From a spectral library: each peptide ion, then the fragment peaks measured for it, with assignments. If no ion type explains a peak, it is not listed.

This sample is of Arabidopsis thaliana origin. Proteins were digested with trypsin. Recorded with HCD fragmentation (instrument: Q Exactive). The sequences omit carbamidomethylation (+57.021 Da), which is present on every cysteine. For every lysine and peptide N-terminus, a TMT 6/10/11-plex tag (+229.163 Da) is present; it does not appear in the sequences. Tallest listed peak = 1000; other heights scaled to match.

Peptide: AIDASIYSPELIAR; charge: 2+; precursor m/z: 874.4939
136.075; 89 = Y immonium
158.092; 42 = y1-NH3
175.119; 307 = y1
230.170; 1000 = intact tag
246.156; 58 = y2
273.212; 155 = a1
301.207; 371 = b1
314.136; 92 = SPE internal
340.186; 110 = PEL internal
386.296; 114 = a2
414.291; 163 = b2
453.271; 42 = PELI internal
472.326; 158 = y4
529.318; 550 = b3
600.355; 128 = b4
681.394; 51 = y6-NH3
687.388; 287 = b5
698.417; 75 = y6
782.462; 72 = b6-H2O
785.448; 119 = y7
800.473; 219 = b6
865.473; 108 = precursor-H2O++
948.511; 183 = y8
963.535; 215 = b7
1032.547; 75 = b8-H2O
1050.556; 218 = b8
1061.594; 63 = y9
1130.620; 45 = y10-H2O
1148.622; 157 = y10
1219.667; 565 = y11
1276.667; 94 = b10
1389.725; 42 = b11
1447.768; 165 = y13
1573.853; 62 = b13
Confidence: very high

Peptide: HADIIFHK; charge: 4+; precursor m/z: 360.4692
110.071; 309 = H immonium
120.081; 191 = F immonium
159.076; 16 = AD-CO internal
184.118; 244 = b1++
187.071; 23 = AD internal
201.123; 154 = DI-CO internal
219.637; 33 = b2++
229.117; 85 = DI internal
230.170; 913 = intact tag
257.140; 50 = FH-CO internal
257.170; 393 = y2++
277.150; 411 = b3++
285.133; 80 = FH internal
300.156; 39 = ADI internal
330.704; 91 = y3++
333.694; 39 = b4++
339.233; 151 = a1
342.203; 21 = DII internal
356.210; 32 = precursor-NH3++++
367.228; 490 = b1
376.275; 900 = y1
438.264; 80 = b2
492.293; 46 = y6-H2O++
495.324; 23 = y2-H2O
513.334; 394 = y2
553.292; 1000 = b3
638.381; 59 = a4
660.402; 194 = y3
666.377; 369 = b4
773.487; 35 = y4
779.456; 61 = b5
Confidence: very high

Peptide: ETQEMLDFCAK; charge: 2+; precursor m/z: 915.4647
230.170; 1000 = intact tag
331.216; 199 = a1
359.211; 412 = b1
376.275; 472 = y1
432.261; 86 = a2
447.314; 250 = y2
460.261; 231 = b2
560.323; 85 = a3
588.323; 233 = b3
607.346; 302 = y3
689.371; 212 = a4
717.362; 506 = b4
754.412; 730 = y4
820.412; 75 = a5
848.400; 379 = b5
869.442; 344 = y5
906.456; 226 = precursor-H2O++
906.956; 280 = precursor-NH3++
961.496; 247 = b6
982.526; 225 = y6
1058.489; 56 = b7-H2O
1076.511; 776 = b7
1113.571; 259 = y7
1223.578; 161 = b8
1224.601; 123 = y8-H2O
1225.571; 58 = y8-NH3
1242.607; 185 = y8
1353.644; 60 = y9-NH3
1370.659; 73 = y9
1383.616; 112 = b9
1471.706; 161 = y10
1472.714; 168 = y10 M+1
Confidence: very high

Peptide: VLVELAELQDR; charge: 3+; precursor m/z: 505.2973
102.055; 73 = E immonium
157.132; 24 = LA-CO internal
158.092; 33 = y1-NH3
173.092; 32 = AE-CO internal
175.119; 207 = y1
185.127; 33 = LA internal
201.087; 70 = AE internal
215.138; 31 = EL-CO internal
225.122; 29 = EL-H2O internal
230.170; 49 = intact tag
242.149; 35 = LQ internal
243.132; 15 = EL internal
266.149; 12 = y4++
273.118; 35 = y2-NH3
290.145; 69 = y2
296.158; 10 = ELA-H2O internal
301.242; 41 = a1
314.171; 22 = ELA internal
329.238; 149 = b1
357.177; 16 = LQD internal
401.176; 75 = y3-NH3
414.327; 21 = a2
418.203; 192 = y3
442.322; 404 = b2
513.399; 32 = a3
514.261; 20 = y4-NH3
531.288; 323 = y4
541.390; 400 = b3
642.319; 72 = y5-H2O
642.439; 82 = a4
660.330; 353 = y5
670.433; 1000 = b4
713.353; 11 = y6-H2O
731.367; 422 = y6
755.523; 20 = a5
783.515; 174 = b5
844.447; 105 = y7
854.553; 77 = b6
955.484; 11 = y8-H2O
973.493; 24 = y8
983.589; 27 = b7
984.594; 31 = b7 M+1
Confidence: very high